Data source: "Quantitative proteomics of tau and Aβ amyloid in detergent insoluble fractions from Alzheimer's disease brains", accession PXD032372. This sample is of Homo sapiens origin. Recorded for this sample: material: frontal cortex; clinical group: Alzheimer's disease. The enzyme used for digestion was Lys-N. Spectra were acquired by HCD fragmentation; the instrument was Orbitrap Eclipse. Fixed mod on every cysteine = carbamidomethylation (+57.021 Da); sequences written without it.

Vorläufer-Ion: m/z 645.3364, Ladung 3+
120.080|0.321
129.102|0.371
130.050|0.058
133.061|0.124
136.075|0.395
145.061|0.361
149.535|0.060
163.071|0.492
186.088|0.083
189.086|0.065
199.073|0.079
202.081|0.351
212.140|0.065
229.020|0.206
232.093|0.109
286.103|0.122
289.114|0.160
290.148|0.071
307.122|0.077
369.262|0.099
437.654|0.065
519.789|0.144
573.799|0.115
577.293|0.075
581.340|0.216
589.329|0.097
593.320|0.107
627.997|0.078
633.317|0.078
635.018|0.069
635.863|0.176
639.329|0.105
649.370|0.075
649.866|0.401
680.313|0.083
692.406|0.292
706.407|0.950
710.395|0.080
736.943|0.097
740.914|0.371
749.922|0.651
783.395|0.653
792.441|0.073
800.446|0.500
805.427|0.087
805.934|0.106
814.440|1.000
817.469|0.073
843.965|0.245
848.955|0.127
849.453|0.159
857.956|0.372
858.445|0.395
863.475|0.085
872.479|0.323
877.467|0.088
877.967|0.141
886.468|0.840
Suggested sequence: RLVPDSDVRFLLSESGSG
Estimated confidence: very high, 99%
PTMs: none | Molecular formula: C83H136N24O29 | Monoisotopic mass: 1932.9905 Da | Cleavages seen: 11 of 17 | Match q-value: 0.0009 | From protein: Hexokinase-1 (HK1, P19367) | Position in protein: 433-450
Annotated peaks:
120.080|0.321 Imm-F
129.102|0.371 ?
130.050|0.058 ?
133.061|0.124 ?
136.075|0.395 ?
145.061|0.361 y2-18
149.535|0.060 ?
163.071|0.492 y2
186.088|0.083 ?
189.086|0.065 ?
199.073|0.079 ?
202.081|0.351 y3-18
212.140|0.065 ?
229.020|0.206 ?
232.093|0.109 int(SGS)
286.103|0.122 ?
289.114|0.160 y4-18
290.148|0.071 ?
307.122|0.077 y4
369.262|0.099 b3
437.654|0.065 ?
519.789|0.144 b9^2
573.799|0.115 ?
577.293|0.075 ?
581.340|0.216 b5
589.329|0.097 ?
593.320|0.107 b10^2
627.997|0.078 ?
633.317|0.078 ?
635.018|0.069 ?
635.863|0.176 ?
639.329|0.105 precursor-18^3
649.370|0.075 ?
649.866|0.401 b11^2
680.313|0.083 ?
692.406|0.292 ?
706.407|0.950 b12^2
710.395|0.080 ?
736.943|0.097 ?
740.914|0.371 b13-18^2
749.922|0.651 b13^2
783.395|0.653 b7
792.441|0.073 ?
800.446|0.500 ?
805.427|0.087 b14-18^2
805.934|0.106 b14-17^2
814.440|1.000 b14^2
817.469|0.073 ?
843.965|0.245 ?
848.955|0.127 b15-18^2
849.453|0.159 b15-17^2
857.956|0.372 b15^2
858.445|0.395 ?
863.475|0.085 ?
872.479|0.323 ?
877.467|0.088 b16-18^2
877.967|0.141 b16-17^2
886.468|0.840 b16^2